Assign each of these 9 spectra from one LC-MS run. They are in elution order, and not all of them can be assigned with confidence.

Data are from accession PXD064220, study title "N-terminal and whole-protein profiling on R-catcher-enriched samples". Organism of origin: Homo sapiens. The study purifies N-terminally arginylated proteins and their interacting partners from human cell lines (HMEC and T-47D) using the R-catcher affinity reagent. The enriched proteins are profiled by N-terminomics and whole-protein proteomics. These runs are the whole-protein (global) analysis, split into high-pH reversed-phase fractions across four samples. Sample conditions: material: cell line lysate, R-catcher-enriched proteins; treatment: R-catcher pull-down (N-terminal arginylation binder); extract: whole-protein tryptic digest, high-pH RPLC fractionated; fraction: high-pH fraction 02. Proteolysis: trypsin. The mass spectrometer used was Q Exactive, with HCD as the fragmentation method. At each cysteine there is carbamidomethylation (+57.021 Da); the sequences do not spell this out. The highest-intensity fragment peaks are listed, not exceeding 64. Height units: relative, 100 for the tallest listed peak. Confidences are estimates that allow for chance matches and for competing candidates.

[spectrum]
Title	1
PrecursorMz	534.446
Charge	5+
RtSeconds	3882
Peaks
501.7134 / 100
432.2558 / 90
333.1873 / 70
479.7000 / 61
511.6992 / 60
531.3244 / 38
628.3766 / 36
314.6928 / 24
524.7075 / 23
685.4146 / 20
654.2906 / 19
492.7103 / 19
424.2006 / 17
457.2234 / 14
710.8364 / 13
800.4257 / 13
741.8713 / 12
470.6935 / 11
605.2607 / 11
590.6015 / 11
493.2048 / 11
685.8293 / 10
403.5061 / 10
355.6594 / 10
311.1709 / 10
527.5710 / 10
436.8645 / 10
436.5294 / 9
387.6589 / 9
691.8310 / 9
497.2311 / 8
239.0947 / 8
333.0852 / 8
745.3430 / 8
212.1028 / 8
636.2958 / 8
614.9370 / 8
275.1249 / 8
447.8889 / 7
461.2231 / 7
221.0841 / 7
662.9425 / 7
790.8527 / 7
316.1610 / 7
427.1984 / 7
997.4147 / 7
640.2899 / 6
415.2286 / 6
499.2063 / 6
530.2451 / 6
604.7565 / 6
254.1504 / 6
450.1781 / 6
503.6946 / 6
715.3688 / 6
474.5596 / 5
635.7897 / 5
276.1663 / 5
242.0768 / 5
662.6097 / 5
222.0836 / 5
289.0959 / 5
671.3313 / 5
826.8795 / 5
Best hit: unassigned

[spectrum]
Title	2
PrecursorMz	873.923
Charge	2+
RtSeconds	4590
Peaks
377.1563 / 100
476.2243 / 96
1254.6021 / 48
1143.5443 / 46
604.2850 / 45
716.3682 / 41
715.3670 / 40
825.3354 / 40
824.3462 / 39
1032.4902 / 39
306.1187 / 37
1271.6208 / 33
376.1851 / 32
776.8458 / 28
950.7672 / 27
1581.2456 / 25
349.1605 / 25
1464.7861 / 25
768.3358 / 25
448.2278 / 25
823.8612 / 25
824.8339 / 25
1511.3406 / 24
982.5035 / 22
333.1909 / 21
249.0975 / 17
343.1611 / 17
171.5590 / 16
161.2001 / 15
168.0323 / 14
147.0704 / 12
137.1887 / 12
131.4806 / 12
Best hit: [Gln->pyro-Glu]-QHGAVQSGGLNPELNDK (90%)
Formula: C73H115N23O27
Matched intensity: 57%
Peak assignments: b4 (377.1563); b5 (476.2243); y12-NH3 (1254.6021); y11 (1143.5443); b6 (604.2850); y6 (715.3670); b11 (1032.4902); b3 (306.1187); y12 (1271.6208); y3 (376.1851); a4 (349.1605); a5 (448.2278); b2 (249.0975); internal LND (343.1611)

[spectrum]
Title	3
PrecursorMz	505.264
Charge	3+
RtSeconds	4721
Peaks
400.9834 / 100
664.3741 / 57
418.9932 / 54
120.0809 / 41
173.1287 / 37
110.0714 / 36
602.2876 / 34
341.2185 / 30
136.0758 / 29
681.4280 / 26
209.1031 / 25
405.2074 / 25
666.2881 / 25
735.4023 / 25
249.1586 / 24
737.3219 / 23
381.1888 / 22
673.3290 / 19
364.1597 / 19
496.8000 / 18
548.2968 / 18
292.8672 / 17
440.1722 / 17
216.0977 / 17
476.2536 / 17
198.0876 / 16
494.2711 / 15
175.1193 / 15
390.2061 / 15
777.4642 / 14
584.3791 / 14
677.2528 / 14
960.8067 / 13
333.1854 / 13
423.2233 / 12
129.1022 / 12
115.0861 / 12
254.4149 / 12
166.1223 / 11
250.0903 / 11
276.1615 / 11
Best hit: AHATLLGLANM[Oxidation]ETR (99%)
Formula: C63H108N20O21S
Matched intensity: 35%
Peak assignments: b7 (664.3741); H immonium (110.0714); y5-CH4SO (602.2876); b2 (209.1031); y3 (405.2074); y5 (666.2881); y6 (737.3219); b4 (381.1888); y6-CH4SO (673.3290); b5-H2O (476.2536); b5 (494.2711); y1 (175.1193); b8 (777.4642); y2 (276.1615)

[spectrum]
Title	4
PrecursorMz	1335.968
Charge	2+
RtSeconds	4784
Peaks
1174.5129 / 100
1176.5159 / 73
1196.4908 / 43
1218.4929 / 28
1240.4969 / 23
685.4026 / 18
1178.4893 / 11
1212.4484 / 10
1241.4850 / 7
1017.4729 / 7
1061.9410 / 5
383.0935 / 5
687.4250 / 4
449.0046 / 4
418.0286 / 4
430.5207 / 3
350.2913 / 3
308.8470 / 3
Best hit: not identified

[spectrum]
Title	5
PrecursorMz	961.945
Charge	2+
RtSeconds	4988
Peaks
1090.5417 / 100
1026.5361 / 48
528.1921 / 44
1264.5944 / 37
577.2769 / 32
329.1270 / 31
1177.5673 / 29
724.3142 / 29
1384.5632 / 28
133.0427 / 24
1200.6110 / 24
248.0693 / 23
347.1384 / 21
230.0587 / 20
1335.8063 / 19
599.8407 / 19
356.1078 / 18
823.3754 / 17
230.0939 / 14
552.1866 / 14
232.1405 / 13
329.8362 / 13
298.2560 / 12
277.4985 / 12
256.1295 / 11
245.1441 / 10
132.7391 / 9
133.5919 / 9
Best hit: EEDATLSSPAVVM[Oxidation]PTM[Oxidation]GR (90%)
Formula: C78H131N21O31S2
Matched intensity: 59%
Peak assignments: y10 (1090.5417); y10-CH4SO (1026.5361); b5-H2O (528.1921); y12 (1264.5944); y5 (577.2769); y11 (1177.5673); y6 (724.3142); y12-CH4SO (1200.6110); b3-H2O (356.1078); y7 (823.3754); y2 (232.1405); internal SPA (256.1295)

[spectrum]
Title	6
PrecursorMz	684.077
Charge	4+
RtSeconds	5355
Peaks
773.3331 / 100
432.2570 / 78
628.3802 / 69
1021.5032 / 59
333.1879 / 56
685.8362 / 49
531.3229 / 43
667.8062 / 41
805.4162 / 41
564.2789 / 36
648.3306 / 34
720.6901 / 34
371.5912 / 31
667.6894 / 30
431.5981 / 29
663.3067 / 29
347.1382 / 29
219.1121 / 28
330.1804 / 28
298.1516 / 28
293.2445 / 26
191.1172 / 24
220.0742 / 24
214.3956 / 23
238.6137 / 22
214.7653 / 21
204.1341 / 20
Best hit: unassigned

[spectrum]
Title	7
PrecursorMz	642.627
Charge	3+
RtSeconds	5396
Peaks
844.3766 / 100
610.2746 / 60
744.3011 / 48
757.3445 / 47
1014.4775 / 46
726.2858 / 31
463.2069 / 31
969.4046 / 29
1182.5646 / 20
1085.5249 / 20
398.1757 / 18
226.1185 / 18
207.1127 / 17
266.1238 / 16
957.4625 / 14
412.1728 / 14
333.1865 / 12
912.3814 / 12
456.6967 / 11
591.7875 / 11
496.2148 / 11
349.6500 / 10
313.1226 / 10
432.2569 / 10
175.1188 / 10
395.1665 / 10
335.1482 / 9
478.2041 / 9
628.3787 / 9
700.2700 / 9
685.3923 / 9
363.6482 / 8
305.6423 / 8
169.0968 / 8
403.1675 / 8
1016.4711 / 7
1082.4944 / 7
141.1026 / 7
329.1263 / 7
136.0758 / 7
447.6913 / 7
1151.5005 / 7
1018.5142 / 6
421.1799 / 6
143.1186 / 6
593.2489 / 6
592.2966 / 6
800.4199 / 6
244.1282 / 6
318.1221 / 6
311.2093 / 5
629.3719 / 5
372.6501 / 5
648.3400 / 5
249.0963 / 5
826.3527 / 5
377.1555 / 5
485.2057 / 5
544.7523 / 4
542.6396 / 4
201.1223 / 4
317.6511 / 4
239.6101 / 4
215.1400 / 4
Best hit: HQETM[Oxidation]TPAGLSFFQCR (99%)
Formula: C82H124N24O26S2
Matched intensity: 79%
Peak assignments: y6 (844.3766); y4 (610.2746); b6 (744.3011); y5 (757.3445); y8 (1014.4775); b6-H2O (726.2858); y3 (463.2069); b9 (969.4046); y10 (1182.5646); y9 (1085.5249); internal PAG (226.1185); b2 (266.1238); y7 (957.4625); b7-H2O++ (412.1728); b8 (912.3814); b8++ (456.6967); y10++ (591.7875); b4 (496.2148); b5-H2O++ (313.1226); y1 (175.1188); b3 (395.1665); y2 (335.1482); b4-H2O (478.2041); b6-H2O++ (363.6482); y4++ (305.6423); internal PA (169.0968); b10 (1082.4944); internal PA-CO (141.1026); b8-H2O++ (447.6913); b11-H2O (1151.5005); b7++ (421.1799); y4-NH3 (593.2489); y2-NH3 (318.1221); b6++ (372.6501); b2-NH3 (249.0963); y6-H2O (826.3527); b3-H2O (377.1555); b9++ (485.2057); internal LS (201.1223); b4-H2O++ (239.6101)

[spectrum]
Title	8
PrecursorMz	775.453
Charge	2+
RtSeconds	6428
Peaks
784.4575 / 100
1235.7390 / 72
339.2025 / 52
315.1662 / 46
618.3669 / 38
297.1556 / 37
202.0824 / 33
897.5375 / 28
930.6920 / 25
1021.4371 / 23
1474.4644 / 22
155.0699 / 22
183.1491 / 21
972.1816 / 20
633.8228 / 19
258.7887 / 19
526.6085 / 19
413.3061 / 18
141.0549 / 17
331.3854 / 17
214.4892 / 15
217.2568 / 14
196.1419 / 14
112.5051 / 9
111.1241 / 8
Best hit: NSIPLQLPVEALQK (90%)
Formula: C70H120N18O21
Matched intensity: 58%
Peak assignments: y7 (784.4575); y11 (1235.7390); internal PLQ (339.2025); b3 (315.1662); y11++ (618.3669); b3-H2O (297.1556); b2 (202.0824); y8 (897.5375)

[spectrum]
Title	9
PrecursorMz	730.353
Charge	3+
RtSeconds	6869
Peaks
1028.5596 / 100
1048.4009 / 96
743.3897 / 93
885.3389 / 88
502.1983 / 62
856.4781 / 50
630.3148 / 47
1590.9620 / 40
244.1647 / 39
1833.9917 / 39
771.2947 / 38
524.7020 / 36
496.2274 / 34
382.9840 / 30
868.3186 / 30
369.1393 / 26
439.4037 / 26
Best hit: DLHEEM[Oxidation]NYITAIIEEQPK (90%)
Formula: C95H149N23O34S
Matched intensity: 65%
Peak assignments: y9 (1028.5596); b8 (1048.4009); y6 (743.3897); b7 (885.3389); y7 (856.4781); y2 (244.1647); b6 (771.2947); b8++ (524.7020); b7-NH3 (868.3186)